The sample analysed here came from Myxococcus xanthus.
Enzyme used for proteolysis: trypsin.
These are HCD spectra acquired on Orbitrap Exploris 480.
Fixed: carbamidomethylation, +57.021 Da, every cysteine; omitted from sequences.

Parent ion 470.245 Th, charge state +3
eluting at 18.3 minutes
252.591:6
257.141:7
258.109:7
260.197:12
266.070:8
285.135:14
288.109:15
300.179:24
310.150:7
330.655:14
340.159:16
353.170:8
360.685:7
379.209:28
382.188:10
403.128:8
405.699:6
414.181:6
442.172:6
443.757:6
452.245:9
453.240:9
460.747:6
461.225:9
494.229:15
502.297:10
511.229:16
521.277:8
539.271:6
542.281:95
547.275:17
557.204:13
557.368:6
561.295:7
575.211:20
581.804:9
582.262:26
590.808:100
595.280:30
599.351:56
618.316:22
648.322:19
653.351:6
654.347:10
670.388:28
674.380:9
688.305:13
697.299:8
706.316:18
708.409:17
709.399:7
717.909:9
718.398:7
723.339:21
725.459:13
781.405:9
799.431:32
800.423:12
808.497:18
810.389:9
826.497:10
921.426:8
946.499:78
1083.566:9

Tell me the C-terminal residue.
Lysine (K)

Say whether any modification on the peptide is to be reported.
Nope.

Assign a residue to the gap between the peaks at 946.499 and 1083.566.
Peak-to-peak difference 137.067; matches histidine (H), residue mass 137.059.

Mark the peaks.
y(2) +IK (260.197) | y(4) +NQ (502.297) | y(5) +P (599.351) | y(5)++ (300.179) | y(6) +A (670.388) | y(7) +E (799.431) | y(8) +F (946.499) | y(9) +H (1083.566) | y(9)++ (542.281) | y(10)++ +P (590.808) | y(11)++ +D (648.322) | y(10)-H2O++ (581.804) | internal HF-CO (257.141) | internal HF (285.135) | internal PNQ (340.159) | internal PHF (382.188) | internal PHFE (511.229)

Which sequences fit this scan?
LDPHFEAPNQIK
Match confidence: confident, 99%

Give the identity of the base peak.
Ion: y(10)++. m/z: 590.808. Corresponds to the last 10 residues (PHFEAPNQIK), charge 2+.